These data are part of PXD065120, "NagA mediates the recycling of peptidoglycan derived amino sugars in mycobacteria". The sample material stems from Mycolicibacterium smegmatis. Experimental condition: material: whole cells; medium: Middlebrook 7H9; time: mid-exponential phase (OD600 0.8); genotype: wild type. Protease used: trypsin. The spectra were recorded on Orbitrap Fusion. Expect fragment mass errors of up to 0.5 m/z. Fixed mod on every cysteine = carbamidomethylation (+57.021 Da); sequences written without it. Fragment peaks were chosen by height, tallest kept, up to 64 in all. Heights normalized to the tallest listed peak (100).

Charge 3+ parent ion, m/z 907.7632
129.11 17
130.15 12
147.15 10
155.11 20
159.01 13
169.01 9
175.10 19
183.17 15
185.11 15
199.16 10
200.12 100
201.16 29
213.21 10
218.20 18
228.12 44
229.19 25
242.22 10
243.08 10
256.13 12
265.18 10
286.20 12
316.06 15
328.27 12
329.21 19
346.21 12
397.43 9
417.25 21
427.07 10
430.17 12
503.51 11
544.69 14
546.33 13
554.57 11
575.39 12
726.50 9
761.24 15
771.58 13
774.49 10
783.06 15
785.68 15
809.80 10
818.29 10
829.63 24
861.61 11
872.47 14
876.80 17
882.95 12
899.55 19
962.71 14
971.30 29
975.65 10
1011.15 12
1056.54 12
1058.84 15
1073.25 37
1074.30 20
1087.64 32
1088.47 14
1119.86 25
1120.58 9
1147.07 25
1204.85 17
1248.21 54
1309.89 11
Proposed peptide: NLSDFGFANVDRNPSPESLDEAQAK (near certain)
Modifications: none | Calculated mass: 2720.2678 Da | Intensity explained: 37% | Observed mass: 2720.268 Da | Stretches of unproven order: N1-L2, S3-D4, G6-F7, A8-D11, R12-S15, P16-E17, S18-D20
Assignments: 129.11 y1-H2O, 147.15 y1, 200.12 a2 or y2-H2O, 218.20 y2, 228.12 b2, 328.27 y3-H2O, 329.21 y3-NH3, 346.21 y3, 417.25 y4, 430.17 b4, 546.33 y5, 771.58 y14++, 774.49 y7 or b14++, 818.29 b15++, 861.61 y8, 971.30 y18++, 1073.25 y20++, 1087.64 y10